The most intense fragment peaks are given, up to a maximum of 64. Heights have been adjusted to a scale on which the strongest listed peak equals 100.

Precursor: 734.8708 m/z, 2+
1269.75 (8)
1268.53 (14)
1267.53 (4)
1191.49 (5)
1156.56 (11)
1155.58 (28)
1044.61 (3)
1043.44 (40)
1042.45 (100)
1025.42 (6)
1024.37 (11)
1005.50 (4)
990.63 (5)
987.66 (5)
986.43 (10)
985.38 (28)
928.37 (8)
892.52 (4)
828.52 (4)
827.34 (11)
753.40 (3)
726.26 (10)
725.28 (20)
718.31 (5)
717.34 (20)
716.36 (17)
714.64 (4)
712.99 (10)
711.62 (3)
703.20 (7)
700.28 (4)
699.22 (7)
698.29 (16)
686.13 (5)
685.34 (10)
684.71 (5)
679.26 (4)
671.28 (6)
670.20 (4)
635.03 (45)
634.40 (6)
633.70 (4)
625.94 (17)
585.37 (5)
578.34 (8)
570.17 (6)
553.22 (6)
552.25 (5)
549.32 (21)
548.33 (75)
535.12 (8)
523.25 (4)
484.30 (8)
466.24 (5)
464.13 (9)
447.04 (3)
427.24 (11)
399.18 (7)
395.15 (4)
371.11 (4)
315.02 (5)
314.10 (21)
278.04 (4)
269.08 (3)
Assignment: TVLIGGTEYAGEMK (near certain, 99%)
Modified residues: none | Molecular formula: C64H105N15O22S | Error: -0.6 ppm | Share of listed intensity explained: 59% | Bond coverage: 10 of 13 | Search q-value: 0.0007 | Protein match: Phosphoenolpyruvate carboxykinase (ATP) (pckA, A0A7V9Z4I8) | Protein's organism: Thermaerobacillus caldiproteolyticus | Measured neutral mass: 1467.727 Da | Residues whose order the peaks leave open: T1-V2, G11-E12, M13-K14
What each peak is:
278.04 y2
314.10 b3
399.18 a4
427.24 b4
464.13 y4
466.24 b5-H2O
484.30 b5
523.25 b6-H2O
535.12 y5
578.34 y11^2+
625.94 y12-H2O^2+
635.03 y12^2+
698.29 y6
699.22 y6 iso1
753.40 b8-H2O
827.34 y7
828.52 y7 iso1
928.37 y8
985.38 y9
986.43 y9 iso1
1005.50 b10
1024.37 y10-H2O
1042.45 y10
1043.44 y10 iso1
1155.58 y11
1156.56 y11 iso1
1191.49 b12
1268.53 y12

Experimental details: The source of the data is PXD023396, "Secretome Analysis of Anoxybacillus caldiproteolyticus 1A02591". The material is from Thermaerobacillus caldiproteolyticus. Sample conditions: strain: 1A02591; material: culture supernatant (secretome); medium: casein medium (0.3% casein, 0.2% yeast extract, artificial seawater, pH 7.5); time: 12 h growth at 55°C; extract: TCA/acetone precipitated proteins, trypsin digest; genome: JAEILW000000000. Digestion was done with trypsin. The mass spectrometer used was LTQ Orbitrap Elite, with CID as the fragmentation method. Fragment tolerance: 0.5 m/z.